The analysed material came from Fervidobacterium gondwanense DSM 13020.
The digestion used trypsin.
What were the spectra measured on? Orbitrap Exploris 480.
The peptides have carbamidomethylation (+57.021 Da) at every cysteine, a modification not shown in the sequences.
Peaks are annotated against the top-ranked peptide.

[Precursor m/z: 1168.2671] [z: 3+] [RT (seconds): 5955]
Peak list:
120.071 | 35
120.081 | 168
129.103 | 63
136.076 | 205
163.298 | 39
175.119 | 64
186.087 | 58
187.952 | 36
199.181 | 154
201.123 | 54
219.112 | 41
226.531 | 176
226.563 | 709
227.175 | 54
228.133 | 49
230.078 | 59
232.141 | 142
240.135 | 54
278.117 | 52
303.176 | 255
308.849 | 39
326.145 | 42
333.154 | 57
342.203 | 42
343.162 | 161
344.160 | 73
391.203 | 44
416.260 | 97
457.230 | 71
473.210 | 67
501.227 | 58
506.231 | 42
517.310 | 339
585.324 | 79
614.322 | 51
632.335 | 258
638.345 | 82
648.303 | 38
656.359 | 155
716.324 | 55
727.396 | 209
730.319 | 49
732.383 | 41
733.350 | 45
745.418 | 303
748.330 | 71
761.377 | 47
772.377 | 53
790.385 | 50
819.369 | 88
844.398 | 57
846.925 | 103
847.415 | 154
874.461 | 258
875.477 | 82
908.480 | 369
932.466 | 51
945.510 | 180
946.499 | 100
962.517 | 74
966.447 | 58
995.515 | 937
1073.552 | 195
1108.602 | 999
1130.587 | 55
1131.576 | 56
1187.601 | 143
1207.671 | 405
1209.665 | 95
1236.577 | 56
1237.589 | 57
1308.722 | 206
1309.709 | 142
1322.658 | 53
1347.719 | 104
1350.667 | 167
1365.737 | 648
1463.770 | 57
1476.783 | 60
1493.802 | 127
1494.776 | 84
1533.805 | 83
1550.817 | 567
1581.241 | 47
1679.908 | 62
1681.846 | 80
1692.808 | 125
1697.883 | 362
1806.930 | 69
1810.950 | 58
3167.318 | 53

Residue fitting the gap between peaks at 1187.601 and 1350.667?
Here the gap is 163.066, a match for tyrosine (Y) with its residue mass of 163.063.

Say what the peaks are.
175.119 y(1) | 232.141 y(2) | 303.176 y(3) | 416.260 y(4) | 517.310 y(5) | 632.335 y(6) | 745.418 y(7) | 908.480 y(8) | 995.515 y(9) | 1108.602 y(10) | 1207.671 y(11) | 1308.722 y(12) | 1365.737 y(13) | 1493.802 y(14) | 1550.817 y(15) | 1697.883 y(16) | 1810.950 y(17) | 227.175 b(2) | 342.203 b(3) | 457.230 b(4) | 585.324 b(5) | 656.359 b(6) | 727.396 b(7) | 874.461 b(8) | 945.510 b(9) | 1073.552 b(10) | 1130.587 b(11) | 1187.601 b(12) | 1350.667 b(13) | 1463.770 b(14) | 732.383 b(14)^2+ | 1692.808 b(16) | 846.925 b(16)^2+ | 614.322 y(6)-H2O | 1347.719 y(13)-H2O | 1476.783 y(14)-NH3 | 1533.805 y(15)-NH3 | 638.345 b(6)-H2O | 199.181 a(2) | 186.087 QG internal | 201.123 TV internal | 219.112 AF internal | 228.133 LN internal | 230.078 ND internal | 333.154 FGQ internal | 343.162 LND internal | 120.081 F immonium | 136.076 Y immonium

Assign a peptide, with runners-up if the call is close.
* LLDDKAAFAQGGYLNDIFGQGTVLSYIDTIAGR (very high)

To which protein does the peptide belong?
Carbohydrate ABC transporter substrate-binding protein, CUT1 family (SAMN02745226_01350, A0A1M7SYG6), residues 235 to 267.

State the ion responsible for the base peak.
Ion y(10) is the peak at m/z 1108.602: the last 10 residues (LSYIDTIAGR), charge 1+.